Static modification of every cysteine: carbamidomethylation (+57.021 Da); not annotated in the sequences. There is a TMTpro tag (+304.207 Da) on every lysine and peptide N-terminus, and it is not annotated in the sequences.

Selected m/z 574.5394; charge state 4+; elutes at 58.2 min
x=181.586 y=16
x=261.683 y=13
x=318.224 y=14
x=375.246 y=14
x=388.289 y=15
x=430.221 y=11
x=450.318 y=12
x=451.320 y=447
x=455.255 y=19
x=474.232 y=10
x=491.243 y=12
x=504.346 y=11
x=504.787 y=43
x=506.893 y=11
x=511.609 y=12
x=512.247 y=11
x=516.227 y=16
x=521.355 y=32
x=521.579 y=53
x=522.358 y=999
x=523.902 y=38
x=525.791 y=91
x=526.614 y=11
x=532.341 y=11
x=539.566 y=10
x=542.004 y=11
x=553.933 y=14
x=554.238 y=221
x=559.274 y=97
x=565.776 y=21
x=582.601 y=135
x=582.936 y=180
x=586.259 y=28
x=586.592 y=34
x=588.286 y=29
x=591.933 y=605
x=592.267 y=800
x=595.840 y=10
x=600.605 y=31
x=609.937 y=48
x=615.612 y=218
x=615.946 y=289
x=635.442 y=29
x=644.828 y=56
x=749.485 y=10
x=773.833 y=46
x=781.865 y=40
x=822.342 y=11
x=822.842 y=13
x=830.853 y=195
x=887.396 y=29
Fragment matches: 451.320 (y1 +K); 522.358 (y2 +A); 261.683 (y2²⁺); 635.442 (y3 +I); 318.224 (y3²⁺); 749.485 (y4 +N); 375.246 (y4²⁺); 773.833 (b9²⁺); 516.227 (b9³⁺); 830.853 (b10²⁺ +N); 554.238 (b10³⁺); 887.396 (b11²⁺ +I); 591.933 (b11³⁺); 615.612 (b12³⁺ +A); 504.346 (y2-H2O); 504.787 (b6-H3PO4²⁺); 588.286 (b7-H3PO4²⁺); 781.865 (b10-H3PO4²⁺); 822.342 (b10-NH3²⁺); 592.267 (b11³⁺ isotope); 615.946 (b12³⁺ isotope); 822.842 (b10-NH3²⁺ isotope)
Best hit: NRNHT[Phospho]VS[Phospho]LCNIAK - 99%
Error: +1.4 ppm
Bonds covered: 4 of 12
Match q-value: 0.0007
Source protein: Pv-fam-g protein (PF3D7_1455300, Q8IKS5)
Protein's organism: Plasmodium falciparum
Residues whose order the peaks leave open: N1-C9

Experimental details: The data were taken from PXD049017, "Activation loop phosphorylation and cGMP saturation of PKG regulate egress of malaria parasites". Taxonomy: Plasmodium falciparum 3D7. Protease: trypsin. The mass spectrometer used was Orbitrap Eclipse, with CID as the fragmentation method.